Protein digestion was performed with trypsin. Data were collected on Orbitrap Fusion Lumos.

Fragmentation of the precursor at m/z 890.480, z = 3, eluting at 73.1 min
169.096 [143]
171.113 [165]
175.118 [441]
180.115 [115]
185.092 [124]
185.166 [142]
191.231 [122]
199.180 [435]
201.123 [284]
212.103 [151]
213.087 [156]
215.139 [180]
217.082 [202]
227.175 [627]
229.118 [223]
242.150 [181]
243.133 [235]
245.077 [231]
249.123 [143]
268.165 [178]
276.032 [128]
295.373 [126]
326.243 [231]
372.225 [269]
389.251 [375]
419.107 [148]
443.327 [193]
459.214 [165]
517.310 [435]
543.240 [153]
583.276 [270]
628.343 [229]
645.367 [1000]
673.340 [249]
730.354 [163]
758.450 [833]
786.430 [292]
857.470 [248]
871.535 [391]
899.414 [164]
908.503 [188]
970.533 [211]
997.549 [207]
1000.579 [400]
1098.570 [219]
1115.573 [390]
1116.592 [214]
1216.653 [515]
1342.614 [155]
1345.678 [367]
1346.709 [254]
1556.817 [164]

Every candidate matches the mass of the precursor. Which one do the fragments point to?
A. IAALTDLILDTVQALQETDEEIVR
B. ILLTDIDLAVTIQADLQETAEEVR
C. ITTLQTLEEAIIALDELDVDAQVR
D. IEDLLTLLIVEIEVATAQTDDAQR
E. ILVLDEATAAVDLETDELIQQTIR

The peptide is ILVLDEATAAVDLETDELIQQTIR (E).

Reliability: 99%
Fragment assignments:
- 645.367: y5
- 758.450: y6
- 227.175: b2
- 1216.653: y10
- 175.118: y1
- 199.180: a2
- 517.310: y4
- 1000.579: y8
- 871.535: y7
- 389.251: y3
- 201.123: internal-LD-28
- 372.225: y3-17
- 243.133: internal-LE
- 245.077: internal-DE
- 326.243: b3
- 628.343: y5-17
- 229.118: internal-LD
- 1098.570: y9-17
- 997.549: b10
- 217.082: internal-TD
- 908.503: b9-18
- 242.150: internal-IQ
- 215.139: internal-TI
- 171.113: internal-AV